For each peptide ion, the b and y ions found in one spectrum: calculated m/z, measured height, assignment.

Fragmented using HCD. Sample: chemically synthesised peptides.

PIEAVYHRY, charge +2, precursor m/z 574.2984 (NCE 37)
182.081/35 (y1)
211.144/36 (b2)
338.182/14 (y2)
340.187/23 (b3)
411.224/18 (b4)
475.241/24 (y3)
638.305/43 (y4)
737.373/25 (y5)
808.410/51 (y6)
810.414/5 (b7)
937.453/100 (y7)
1050.537/35 (y8)

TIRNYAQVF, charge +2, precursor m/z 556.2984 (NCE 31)
166.086/33 (y1)
215.139/2 (b2)
265.155/26 (y2)
324.677/4 (b5 2+)
360.195/13 (b6 2+)
371.240/2 (b3)
393.213/2 (y3)
424.225/18 (b7 2+)
473.759/5 (b8 2+)
485.283/3 (b4)
648.346/10 (b5)
719.383/37 (b6)
847.442/100 (b7)
897.458/3 (y7)
946.510/16 (b8)

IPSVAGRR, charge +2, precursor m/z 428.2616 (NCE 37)
175.119/37 (y1)
211.144/4 (b2)
230.143/2 (y4 2+)
279.677/3 (y5 2+)
298.176/2 (b3)
323.193/6 (y6 2+)
371.720/100 (y7 2+)
388.242/3 (y3)
459.279/9 (y4)
558.347/5 (y5)
645.379/15 (y6)
742.432/7 (y7)

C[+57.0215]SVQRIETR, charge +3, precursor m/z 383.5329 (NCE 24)
175.119/2 (y1)
248.070/7 (b2)
276.167/19 (y2)
316.153/3 (b5 2+)
337.701/18 (y5 2+)
347.138/2 (b3)
401.730/57 (y6 2+)
405.209/8 (y3)
451.264/79 (y7 2+)
494.780/100 (y8 2+)
518.293/5 (y4)

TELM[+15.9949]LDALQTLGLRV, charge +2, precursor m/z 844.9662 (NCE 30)
231.098/87 (b2)
274.187/24 (y2)
344.182/50 (b3)
387.271/8 (y3)
444.293/67 (y4)
491.217/49 (b4)
557.377/26 (y5)
604.301/8 (b5)
658.425/51 (y6)
673.379/7 (y12 2+)
719.328/8 (b6)
729.921/6 (y13 2+)
786.483/69 (y7)
790.365/12 (b7)
899.567/53 (y8)
903.449/5 (b8)
970.604/58 (y9)
1085.631/100 (y10)
1132.555/3 (b10)
1198.715/83 (y11)
1345.751/20 (y12)
1458.835/8 (y13)

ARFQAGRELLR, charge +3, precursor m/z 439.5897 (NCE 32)
175.119/47 (y1)
228.146/9 (b2)
252.140/5 (b4 2+)
287.658/1 (b5 2+)
288.203/11 (y2)
343.719/2 (y5 2+)
372.230/5 (y6 2+)
375.214/6 (b3)
394.220/13 (b7 2+)
401.287/21 (y3)
407.748/14 (y7 2+)
458.741/32 (b8 2+)
471.778/23 (y8 2+)
503.272/21 (b4)
515.283/40 (b9 2+)
530.330/33 (y4)
545.312/100 (y9 2+)
571.825/34 (b10 2+)
574.310/7 (b5)
631.331/9 (b6)

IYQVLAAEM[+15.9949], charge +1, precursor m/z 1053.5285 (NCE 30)
166.053/20 (y1)
277.155/17 (b2)
295.096/17 (y2)
366.133/14 (y3)
405.213/100 (b3)
437.170/14 (y4)
504.282/50 (b4)
550.254/15 (y5)
617.366/8 (b5)
649.323/5 (y6)
688.403/12 (b6)
759.440/6 (b7)

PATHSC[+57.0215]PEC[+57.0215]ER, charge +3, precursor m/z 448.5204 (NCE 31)
169.097/4 (b2)
175.119/11 (y1)
204.106/8 (b4 2+)
247.622/7 (b5 2+)
270.145/2 (b3)
304.162/4 (y2)
327.637/16 (b6 2+)
345.647/32 (y5 2+)
407.204/8 (b4)
425.663/4 (y6 2+)
440.685/4 (b8 2+)
464.192/33 (y3)
494.236/7 (b5)
537.708/16 (y8 2+)
588.232/7 (y9 2+)
593.235/21 (y4)
623.751/22 (y10 2+)
654.266/16 (b6)
690.288/100 (y5)
850.318/14 (y6)
937.350/24 (y7)

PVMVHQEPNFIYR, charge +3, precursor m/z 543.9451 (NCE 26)
175.119/10 (y1)
197.128/32 (b2)
328.169/5 (b3)
338.182/15 (y2)
346.681/22 (b6 2+)
405.219/48 (y6 2+)
411.202/58 (b7 2+)
427.237/8 (b4)
451.266/20 (y3)
459.729/5 (b8 2+)
516.750/10 (b9 2+)
533.769/2 (y8 2+)
564.296/20 (b5)
590.284/5 (b10 2+)
598.335/25 (y4)
602.299/40 (y9 2+)
651.833/12 (y10 2+)
692.355/8 (b6)
712.378/12 (y5)
717.353/92 (y11 2+)
766.888/50 (y12 2+)
809.430/100 (y6)
821.397/22 (b7)
938.473/22 (y7)
1066.532/10 (y8)

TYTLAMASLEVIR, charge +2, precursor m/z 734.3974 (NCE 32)
175.119/12 (y1)
265.118/34 (b2)
288.203/6 (y2)
366.166/25 (b3)
387.271/7 (y3)
479.250/3 (b4)
516.314/11 (y4)
550.287/6 (b5)
629.398/11 (y5)
716.430/45 (y6)
787.467/69 (y7)
918.508/95 (y8)
989.545/100 (y9)
1102.629/36 (y10)
1203.677/46 (y11)

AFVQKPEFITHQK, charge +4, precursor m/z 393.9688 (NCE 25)
147.113/38 (y1)
206.619/2 (y3 2+)
219.113/47 (b2)
257.143/9 (y4 2+)
275.171/17 (y2)
313.685/6 (y5 2+)
318.181/7 (b3)
333.847/4 (y8 3+)
336.197/2 (b6 2+)
376.545/5 (y9 3+)
387.219/8 (y6 2+)
412.230/18 (y3)
419.231/11 (y10 3+)
452.254/100 (y11 3+)
500.267/54 (y8 2+)
501.277/26 (y12 3+)
513.278/69 (y4)
564.314/80 (y9 2+)
626.362/21 (y5)
628.343/42 (y10 2+)
677.878/14 (y11 2+)
773.430/16 (y6)
902.473/7 (y7)
999.526/42 (y8)

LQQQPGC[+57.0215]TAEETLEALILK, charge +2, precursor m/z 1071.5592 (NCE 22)
242.150/9 (b2)
370.208/18 (b3)
373.281/9 (y3)
498.267/100 (b4)
822.929/18 (y15 2+)
886.959/18 (y16 2+)
950.988/55 (y17 2+)
1330.746/9 (y12)
1644.851/91 (y15)

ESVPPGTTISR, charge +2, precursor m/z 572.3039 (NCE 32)
175.119/5 (y1)
217.082/5 (b2)
366.206/25 (y7 2+)
414.732/100 (y8 2+)
476.283/2 (y4)
577.330/2 (y5)
634.352/9 (y6)
731.405/41 (y7)
828.457/47 (y8)
927.526/1 (y9)

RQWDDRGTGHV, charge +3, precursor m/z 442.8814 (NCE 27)
118.086/12 (y1)
255.145/5 (y2)
285.167/2 (b2)
312.167/1 (y3)
313.672/13 (y6 2+)
371.186/84 (y7 2+)
429.204/3 (b6 2+)
470.236/5 (y5)
471.246/3 (b3)
508.239/1 (b8 2+)
521.739/2 (y9 2+)
536.750/100 (b9 2+)
586.273/79 (b4)
605.279/68 (b10 2+)
701.300/10 (b5)